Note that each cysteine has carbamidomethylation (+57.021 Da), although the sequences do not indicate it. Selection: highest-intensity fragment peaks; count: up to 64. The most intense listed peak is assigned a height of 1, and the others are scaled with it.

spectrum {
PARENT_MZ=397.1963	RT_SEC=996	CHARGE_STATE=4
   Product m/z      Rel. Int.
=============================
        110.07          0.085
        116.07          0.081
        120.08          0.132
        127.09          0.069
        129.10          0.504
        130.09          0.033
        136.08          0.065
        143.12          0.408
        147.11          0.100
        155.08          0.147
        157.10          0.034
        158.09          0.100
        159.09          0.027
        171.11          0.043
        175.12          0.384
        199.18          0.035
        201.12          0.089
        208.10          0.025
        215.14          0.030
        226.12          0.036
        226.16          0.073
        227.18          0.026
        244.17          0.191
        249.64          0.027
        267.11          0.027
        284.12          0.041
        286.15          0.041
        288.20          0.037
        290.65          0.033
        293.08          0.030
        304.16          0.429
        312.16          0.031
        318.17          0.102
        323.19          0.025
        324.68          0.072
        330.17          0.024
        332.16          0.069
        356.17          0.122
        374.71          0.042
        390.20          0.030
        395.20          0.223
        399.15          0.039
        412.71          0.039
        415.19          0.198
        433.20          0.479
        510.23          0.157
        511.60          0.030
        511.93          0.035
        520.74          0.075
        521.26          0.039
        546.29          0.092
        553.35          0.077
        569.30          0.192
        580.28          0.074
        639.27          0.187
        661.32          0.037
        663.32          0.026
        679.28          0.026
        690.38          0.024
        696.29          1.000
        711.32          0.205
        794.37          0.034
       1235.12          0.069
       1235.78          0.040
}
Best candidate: NKHEAMITDLEER, firm, 99%
Explained intensity: 37%; Backbone bonds with an ion: 8 of 12; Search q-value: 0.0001; Protein's organism: Homo sapiens; Residues the ladder does not order: N1-A5
Assigned peaks: 433.20 y3, 304.16 y2, 175.12 y1, 395.20 int. KHE, 711.32 b6, 415.19 y3-H2O, 356.17 b6²⁺, 158.09 y1-NH3, 546.29 y4, 110.07 immonium H, 520.74 b9²⁺, 580.28 b5, 286.15 y2-H2O, 412.71 b7²⁺, 661.32 y5, 226.12 b2-NH3, 290.65 b5²⁺, 663.32 y11-H2O²⁺, 208.10 y3-H2O²⁺, 330.17 int. ITD

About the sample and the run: Sample origin: Homo sapiens. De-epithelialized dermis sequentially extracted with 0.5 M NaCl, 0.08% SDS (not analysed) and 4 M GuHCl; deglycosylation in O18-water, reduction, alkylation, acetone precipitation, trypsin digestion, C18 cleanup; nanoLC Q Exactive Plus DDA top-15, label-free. Conditions of this sample: material: dermis (de-epithelialized skin); extract: 0.5 M sodium chloride (loosely bound ECM fraction). Protein digestion was performed with trypsin.